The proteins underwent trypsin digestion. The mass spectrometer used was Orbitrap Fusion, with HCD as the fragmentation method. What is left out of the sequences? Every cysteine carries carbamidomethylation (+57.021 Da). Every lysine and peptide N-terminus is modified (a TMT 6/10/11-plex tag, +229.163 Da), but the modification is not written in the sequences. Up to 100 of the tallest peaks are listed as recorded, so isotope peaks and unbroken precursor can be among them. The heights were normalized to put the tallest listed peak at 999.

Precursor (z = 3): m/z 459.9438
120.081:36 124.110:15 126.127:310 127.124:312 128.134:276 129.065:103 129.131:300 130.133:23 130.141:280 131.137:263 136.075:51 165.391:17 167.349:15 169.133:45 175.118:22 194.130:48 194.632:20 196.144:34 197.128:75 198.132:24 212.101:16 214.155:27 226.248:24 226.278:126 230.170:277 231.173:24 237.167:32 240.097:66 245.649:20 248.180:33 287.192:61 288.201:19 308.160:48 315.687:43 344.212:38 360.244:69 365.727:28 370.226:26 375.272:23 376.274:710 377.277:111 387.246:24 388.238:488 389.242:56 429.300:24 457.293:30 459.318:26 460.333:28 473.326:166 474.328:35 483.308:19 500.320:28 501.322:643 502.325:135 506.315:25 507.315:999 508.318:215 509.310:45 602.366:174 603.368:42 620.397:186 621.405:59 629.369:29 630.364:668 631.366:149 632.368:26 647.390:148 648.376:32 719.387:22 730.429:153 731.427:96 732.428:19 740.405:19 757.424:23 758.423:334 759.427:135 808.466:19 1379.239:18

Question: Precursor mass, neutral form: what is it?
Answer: Multiplying (m/z − 1.00728) by 3 gives a neutral mass of 1376.810 Da.

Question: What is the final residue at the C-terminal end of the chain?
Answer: Lysine, K.

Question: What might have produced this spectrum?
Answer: {"GTLEQIMK": "99%"}

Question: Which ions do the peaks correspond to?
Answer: 376.274 -> y1 | 507.315 -> y2 | 620.397 -> y3 | 287.192 -> b1 | 388.238 -> b2 | 501.322 -> b3 | 630.364 -> b4 | 758.423 -> b5 | 245.649 -> y2-NH3^2 | 370.226 -> b2-H2O | 483.308 -> b3-H2O | 740.405 -> b5-H2O | 360.244 -> a2 | 473.326 -> a3 | 602.366 -> a4 | 730.429 -> a5 | 230.170 -> whole tag | 126.127 -> reporter ion | 127.124 -> reporter ion | 128.134 -> reporter ion | 129.131 -> reporter ion | 130.133 -> reporter ion | 130.141 -> reporter ion | 131.137 -> reporter ion | 231.173 -> whole tag iso1 | 377.277 -> y1 iso1 | 389.242 -> b2 iso1 | 474.328 -> a3 iso1 | 502.325 -> b3 iso1 | 508.318 -> y2 iso1 | 603.368 -> a4 iso1 | 621.405 -> y3 iso1 | 631.366 -> b4 iso1 | 632.368 -> b4 iso2 | 731.427 -> a5 iso1 | 732.428 -> a5 iso2 | 759.427 -> b5 iso1

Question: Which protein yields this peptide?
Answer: Serine/threonine-protein kinase MARK2 (MARK2, Q7KZI7), residues 293 to 300 (other genes whose proteins hold it: 1).

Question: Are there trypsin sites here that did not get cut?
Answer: There are none.

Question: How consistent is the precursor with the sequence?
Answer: That is an error of -0.5 ppm, since the calculated m/z is 459.9440.

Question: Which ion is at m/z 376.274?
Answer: Assignment for m/z 376.274: y1, i.e. the last residue (K), charge 1+.